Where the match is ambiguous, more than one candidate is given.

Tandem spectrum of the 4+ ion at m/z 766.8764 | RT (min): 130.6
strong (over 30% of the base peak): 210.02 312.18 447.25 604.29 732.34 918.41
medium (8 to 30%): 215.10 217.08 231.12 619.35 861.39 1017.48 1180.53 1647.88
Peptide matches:
#1 AQKHPM[Oxidation]TTLDELFKDIYVGEQYEHR [0.90]
Precursor error: +0.2 ppm; Cleavages seen: 7 of 24; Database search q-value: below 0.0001; Source protein: pyruvate dehydrogenase (acetyl-transferring) (LtaPh_1813400, A0A640KF87); Precursor neutral mass: 3063.476 Da; Order not shown by the fragments: A1-I16, Y22-E23, H24-R25
Ion assignments: y2 = 312.18, b4-H2O = 447.25, y4 = 604.29, y5 = 732.34, y6 = 861.39, y7 = 918.41, y8 = 1017.48, y9 = 1180.53

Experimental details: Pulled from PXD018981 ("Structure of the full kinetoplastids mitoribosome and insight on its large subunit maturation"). The study covers Leishmania tarentolae and Trypanosoma cruzi cruzi. Proteins were proteolysed with trypsin. Instrument | Q Exactive.